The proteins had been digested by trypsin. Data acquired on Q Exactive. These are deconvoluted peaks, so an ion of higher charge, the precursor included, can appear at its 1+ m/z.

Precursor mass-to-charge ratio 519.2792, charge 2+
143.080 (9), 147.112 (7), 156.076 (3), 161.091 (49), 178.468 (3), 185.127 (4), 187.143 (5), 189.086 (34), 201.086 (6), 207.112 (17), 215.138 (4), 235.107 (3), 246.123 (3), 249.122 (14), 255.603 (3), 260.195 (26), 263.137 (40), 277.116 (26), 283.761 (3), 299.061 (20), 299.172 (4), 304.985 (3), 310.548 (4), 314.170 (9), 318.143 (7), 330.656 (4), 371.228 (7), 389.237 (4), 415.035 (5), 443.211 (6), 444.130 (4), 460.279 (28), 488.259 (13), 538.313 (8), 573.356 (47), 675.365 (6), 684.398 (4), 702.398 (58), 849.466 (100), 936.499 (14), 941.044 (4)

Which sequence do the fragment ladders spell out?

Charge 2+ and m/z 519.2792 put the neutral mass of the precursor at 1036.544 Da.

The y series is read from the C-terminus and starts from water plus a proton (19.018):
y1 147.112: +128.094 = K
y2 260.195: +113.083 = L/I
y3 389.237: +129.042 = E
y4 460.279: +71.042 = A
y5 573.356: +113.077 = L/I
y6 702.398: +129.042 = E
y7 849.466: +147.068 = F
y8 936.499: +87.033 = S
Whole peptide (MH+) minus the last y ion: 101.05 = T

The sequence assigned to this spectrum is TSFEIAELK, and its computed mass is 1036.544 Da. These steps cannot tell L from I.

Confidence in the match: almost certain, 99%
Ion assignments:
ion	m/z
y(7)	849.47
y(6)	702.40
a(2)	161.09
y(5)	573.36
b(2)	189.09
y(4)	460.28
FE internal	277.12
y(2)	260.20
SF-CO internal	207.11
FE-CO internal	249.12
y(8)	936.50
EIA internal	314.17
y(1)	147.11
y(3)-H2O	371.23
b(3)-H2O	318.14
AE internal	201.09
EIAE internal	443.21
IA internal	185.13
y(3)	389.24
SF internal	235.11